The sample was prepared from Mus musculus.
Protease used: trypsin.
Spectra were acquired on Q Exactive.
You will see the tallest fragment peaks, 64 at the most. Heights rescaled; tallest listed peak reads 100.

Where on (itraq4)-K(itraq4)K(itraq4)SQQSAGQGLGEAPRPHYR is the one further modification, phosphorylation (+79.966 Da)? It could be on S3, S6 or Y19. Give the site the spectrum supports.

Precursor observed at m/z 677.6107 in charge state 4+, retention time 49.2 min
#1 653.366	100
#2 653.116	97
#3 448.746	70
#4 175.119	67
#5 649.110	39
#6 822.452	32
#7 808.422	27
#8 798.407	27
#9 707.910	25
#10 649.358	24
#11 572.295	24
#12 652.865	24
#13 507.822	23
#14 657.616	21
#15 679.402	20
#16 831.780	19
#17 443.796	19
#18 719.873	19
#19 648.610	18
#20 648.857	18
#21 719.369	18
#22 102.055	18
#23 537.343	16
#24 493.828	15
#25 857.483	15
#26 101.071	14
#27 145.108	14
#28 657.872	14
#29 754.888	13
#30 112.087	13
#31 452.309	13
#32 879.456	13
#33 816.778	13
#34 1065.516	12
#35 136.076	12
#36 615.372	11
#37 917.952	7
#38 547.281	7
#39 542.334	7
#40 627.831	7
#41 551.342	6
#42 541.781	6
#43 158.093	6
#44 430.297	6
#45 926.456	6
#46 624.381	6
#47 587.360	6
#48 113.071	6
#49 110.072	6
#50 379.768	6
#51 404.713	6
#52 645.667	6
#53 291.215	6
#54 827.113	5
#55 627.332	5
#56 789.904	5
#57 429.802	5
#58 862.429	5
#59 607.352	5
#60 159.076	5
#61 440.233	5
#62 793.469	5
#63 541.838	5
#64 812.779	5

Site: S3. Peptide: (itraq4)-K(itraq4)K(itraq4)S(ph)QQSAGQGLGEAPRPHYR. Modification at S3 explains y15^2+ at 798.407, y16^2+ at 862.429 and y17^2+ at 926.456; modification at S6 does not. Supporting ion data: y7^2+ at 448.746, y4 at 572.295 and y15^2+ at 798.407. Fit: S3, not Y19.

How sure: secure, 98%
Fragment assignments: 101.071 = imm(Q) | 102.055 = imm(E) | 110.072 = imm(H) | 112.087 = imm(R-NH3) | 136.076 = imm(Y) | 145.108 = cleaved tag | 158.093 = y1-NH3 | 159.076 = SA internal | 175.119 = y1 | 379.768 = b3-H3PO4^2+ | 404.713 = y6-NH3^2+ | 440.233 = y7-NH3^2+ | 443.796 = b4-H3PO4^2+ | 448.746 = y7^2+ | 507.822 = b5-H3PO4^2+ | 541.781 = y9^2+ | 551.342 = b6-H3PO4^2+ | 572.295 = y4 | 615.372 = b8-H3PO4^2+ | 627.332 = b7-NH3^2+ | 627.831 = b7-NH3^2+ M+1 | 653.116 = precursor-H3PO4^4+ | 653.366 = precursor-H3PO4^4+ M+1 | 679.402 = b9-H3PO4^2+ | 707.910 = b10-H3PO4^2+ | 719.369 = y13^2+ | 719.873 = b9-NH3^2+ | 754.888 = y14^2+ | 798.407 = y15^2+ | 808.422 = y6-NH3 | 857.483 = b13-H3PO4^2+ | 862.429 = y16^2+ | 879.456 = y7-NH3 | 917.952 = y17-NH3^2+ | 926.456 = y17^2+ | 1065.516 = y9-NH3